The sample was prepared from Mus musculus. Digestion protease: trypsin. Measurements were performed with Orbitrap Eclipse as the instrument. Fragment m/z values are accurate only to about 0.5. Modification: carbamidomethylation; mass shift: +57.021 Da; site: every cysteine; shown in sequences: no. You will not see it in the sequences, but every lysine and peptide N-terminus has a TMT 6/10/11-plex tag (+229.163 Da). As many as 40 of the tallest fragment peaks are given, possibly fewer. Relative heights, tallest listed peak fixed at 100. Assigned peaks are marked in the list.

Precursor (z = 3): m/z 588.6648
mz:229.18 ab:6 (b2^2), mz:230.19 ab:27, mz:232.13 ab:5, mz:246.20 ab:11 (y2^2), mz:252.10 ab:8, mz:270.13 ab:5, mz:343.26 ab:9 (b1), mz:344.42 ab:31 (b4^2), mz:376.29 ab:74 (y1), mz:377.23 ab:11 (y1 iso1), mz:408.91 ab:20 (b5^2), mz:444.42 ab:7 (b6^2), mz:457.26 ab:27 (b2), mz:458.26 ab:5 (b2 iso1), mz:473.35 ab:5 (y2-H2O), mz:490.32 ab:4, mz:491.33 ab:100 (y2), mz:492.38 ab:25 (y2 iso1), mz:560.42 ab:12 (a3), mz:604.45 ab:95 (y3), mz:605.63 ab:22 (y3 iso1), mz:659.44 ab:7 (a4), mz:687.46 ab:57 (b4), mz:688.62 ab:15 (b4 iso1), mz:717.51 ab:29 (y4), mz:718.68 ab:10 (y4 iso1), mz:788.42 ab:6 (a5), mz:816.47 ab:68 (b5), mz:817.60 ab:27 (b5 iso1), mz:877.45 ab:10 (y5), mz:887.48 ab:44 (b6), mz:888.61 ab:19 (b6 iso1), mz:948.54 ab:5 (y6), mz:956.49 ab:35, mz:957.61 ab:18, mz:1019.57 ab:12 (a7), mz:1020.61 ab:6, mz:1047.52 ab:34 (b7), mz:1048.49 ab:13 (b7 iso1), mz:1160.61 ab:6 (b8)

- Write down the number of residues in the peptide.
  Residue count: 11.

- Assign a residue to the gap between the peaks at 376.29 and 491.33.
  With a residue mass of 115.03, aspartate (D) matches the gap of 115.04.

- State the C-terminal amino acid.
  K, that is, lysine.

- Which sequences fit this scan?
  1) LNMVEACLLDK [99%]

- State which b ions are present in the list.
  b1, b2, b4, b5, b6, b7 and b8.